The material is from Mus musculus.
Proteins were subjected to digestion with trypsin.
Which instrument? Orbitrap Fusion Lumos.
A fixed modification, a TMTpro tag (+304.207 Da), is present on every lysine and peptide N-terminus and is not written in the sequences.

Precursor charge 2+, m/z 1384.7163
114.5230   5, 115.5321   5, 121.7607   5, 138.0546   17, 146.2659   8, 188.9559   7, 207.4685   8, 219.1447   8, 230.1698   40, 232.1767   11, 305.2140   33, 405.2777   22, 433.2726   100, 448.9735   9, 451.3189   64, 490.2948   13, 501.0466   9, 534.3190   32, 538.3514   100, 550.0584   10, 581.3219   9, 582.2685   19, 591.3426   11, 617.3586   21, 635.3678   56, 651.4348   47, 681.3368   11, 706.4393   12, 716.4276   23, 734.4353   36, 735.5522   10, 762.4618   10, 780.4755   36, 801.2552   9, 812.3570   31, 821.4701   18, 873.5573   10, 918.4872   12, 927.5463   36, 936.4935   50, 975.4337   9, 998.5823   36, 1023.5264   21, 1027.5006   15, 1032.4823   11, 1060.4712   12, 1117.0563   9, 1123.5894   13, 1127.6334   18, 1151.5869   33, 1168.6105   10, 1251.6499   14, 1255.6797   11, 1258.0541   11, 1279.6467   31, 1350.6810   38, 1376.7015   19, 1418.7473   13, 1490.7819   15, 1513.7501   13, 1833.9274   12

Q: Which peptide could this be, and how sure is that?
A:
1. QTTVSN[Deamidated]SQQAYQEAFEISK (99%)

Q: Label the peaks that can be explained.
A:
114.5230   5 none, 115.5321   5 none, 121.7607   5 none, 138.0546   17 none, 146.2659   8 none, 188.9559   7 none, 207.4685   8 none, 219.1447   8 none, 230.1698   40 none, 232.1767   11 none, 305.2140   33 intact tag, 405.2777   22 a1, 433.2726   100 b1, 448.9735   9 none, 451.3189   64 y1, 490.2948   13 none, 501.0466   9 none, 534.3190   32 b2, 538.3514   100 y2, 550.0584   10 none, 581.3219   9 none, 582.2685   19 none, 591.3426   11 none, 617.3586   21 b3-H2O, 635.3678   56 b3, 651.4348   47 y3, 681.3368   11 none, 706.4393   12 a4, 716.4276   23 b4-H2O, 734.4353   36 b4, 735.5522   10 none, 762.4618   10 y4-H2O, 780.4755   36 y4, 801.2552   9 none, 812.3570   31 none, 821.4701   18 b5, 873.5573   10 none, 918.4872   12 b6-H2O, 927.5463   36 y5, 936.4935   50 b6, 975.4337   9 none, 998.5823   36 y6, 1023.5264   21 b7, 1027.5006   15 none, 1032.4823   11 none, 1060.4712   12 none, 1117.0563   9 none, 1123.5894   13 a8, 1127.6334   18 y7, 1151.5869   33 b8, 1168.6105   10 none, 1251.6499   14 a9, 1255.6797   11 y8, 1258.0541   11 none, 1279.6467   31 b9, 1350.6810   38 b10, 1376.7015   19 none, 1418.7473   13 y9, 1490.7819   15 none, 1513.7501   13 b11, 1833.9274   12 none